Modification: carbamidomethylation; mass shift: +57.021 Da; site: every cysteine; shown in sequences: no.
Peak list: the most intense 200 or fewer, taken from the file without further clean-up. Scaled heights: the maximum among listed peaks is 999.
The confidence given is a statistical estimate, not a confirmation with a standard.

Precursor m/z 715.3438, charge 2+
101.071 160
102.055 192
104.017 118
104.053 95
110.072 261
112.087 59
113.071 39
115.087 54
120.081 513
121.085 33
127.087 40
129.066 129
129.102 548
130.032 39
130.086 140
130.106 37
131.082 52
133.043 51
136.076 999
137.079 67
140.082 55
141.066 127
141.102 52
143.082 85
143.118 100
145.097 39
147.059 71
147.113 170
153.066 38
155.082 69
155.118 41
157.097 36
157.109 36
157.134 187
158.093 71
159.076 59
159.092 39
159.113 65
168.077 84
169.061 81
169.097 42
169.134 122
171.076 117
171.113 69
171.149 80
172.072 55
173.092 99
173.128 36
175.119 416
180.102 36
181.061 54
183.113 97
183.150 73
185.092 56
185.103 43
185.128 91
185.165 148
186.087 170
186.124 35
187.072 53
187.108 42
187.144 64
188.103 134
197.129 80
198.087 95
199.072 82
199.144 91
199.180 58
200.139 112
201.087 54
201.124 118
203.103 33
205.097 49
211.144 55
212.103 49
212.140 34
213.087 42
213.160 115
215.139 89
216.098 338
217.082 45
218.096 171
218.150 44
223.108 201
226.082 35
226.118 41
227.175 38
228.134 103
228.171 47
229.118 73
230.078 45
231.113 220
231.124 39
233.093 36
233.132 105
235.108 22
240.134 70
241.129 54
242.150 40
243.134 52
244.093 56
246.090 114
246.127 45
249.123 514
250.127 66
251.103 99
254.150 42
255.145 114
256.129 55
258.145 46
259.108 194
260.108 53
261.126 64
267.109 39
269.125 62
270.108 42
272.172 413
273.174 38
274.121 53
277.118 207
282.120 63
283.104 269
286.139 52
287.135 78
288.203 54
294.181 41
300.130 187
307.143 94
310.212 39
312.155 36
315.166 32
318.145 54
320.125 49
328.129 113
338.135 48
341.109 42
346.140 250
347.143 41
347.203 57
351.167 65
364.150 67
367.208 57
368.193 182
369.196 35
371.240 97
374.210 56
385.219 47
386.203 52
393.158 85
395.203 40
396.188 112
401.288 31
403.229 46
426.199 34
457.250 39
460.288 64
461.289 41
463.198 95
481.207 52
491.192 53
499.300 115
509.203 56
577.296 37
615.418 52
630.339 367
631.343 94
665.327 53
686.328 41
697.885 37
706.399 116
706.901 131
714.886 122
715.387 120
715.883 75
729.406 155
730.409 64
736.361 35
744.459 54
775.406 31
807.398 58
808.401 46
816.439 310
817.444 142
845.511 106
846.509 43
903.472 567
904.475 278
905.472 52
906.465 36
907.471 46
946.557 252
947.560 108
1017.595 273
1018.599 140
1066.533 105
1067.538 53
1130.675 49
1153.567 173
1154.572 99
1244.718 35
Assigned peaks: 101.071 = imm(Q) | 102.055 = a1 | 104.053 = imm(M) | 112.087 = imm(R-NH3) | 120.081 = imm(F) | 121.085 = imm(F) 13C | 136.076 = imm(Y) | 137.079 = imm(Y) 13C | 157.109 = y1-H2O | 158.093 = y1-NH3 | 175.119 = y1 | 249.123 = a2 | 250.127 = a2 13C | 255.145 = y2-NH3 | 259.108 = b2-H2O | 260.108 = b2-H2O 13C | 272.172 = y2 | 273.174 = y2 13C | 277.118 = b2 | 320.125 = int(SYS-H2O) | 338.135 = int(SYS) | 346.140 = b3-H2O | 347.143 = b3-H2O 13C | 364.150 = b3 | 371.240 = y3 | 499.300 = y4 | 509.203 = b4-H2O | 630.339 = y5 | 631.343 = y5 13C | 729.406 = y6 | 730.409 = y6 13C | 816.439 = y7 | 817.444 = y7 13C | 903.472 = y8 | 904.475 = y8 13C | 905.472 = y8 13C2 | 1066.533 = y9 | 1067.538 = y9 13C | 1153.567 = y10 | 1154.572 = y10 13C
Match: EFSYSSVMQVPR [near certain]
Mods: none; Molecular formula: C63H96N16O20S; Error: +1.6 ppm; Source protein: Large ribosomal subunit protein uL5 (rplE, B6EPT7); Protein positions: 19-30; Protein's organism: Aliivibrio salmonicida; Stretches of unproven order: E1-F2
Apparently also in the isolation window: QGNIATTETLLIR (2+), giving 186.087 = b2 | 288.203 = y2 | 300.130 = b3 | 401.288 = y3 | 615.418 = y5 | 744.459 = y6 | 845.511 = y7 | 946.557 = y8 | 1017.595 = y9 | 1130.675 = y10 | 1244.718 = y11

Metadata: Organism: Aliivibrio salmonicida LFI1238. Conditions of this sample: strain: LFI1238; medium: minimal medium with 1% beta-chitin as sole carbon source; time: mid-exponential phase. Proteins were proteolysed with trypsin. Note that the data were acquired on Q Exactive with HCD fragmentation.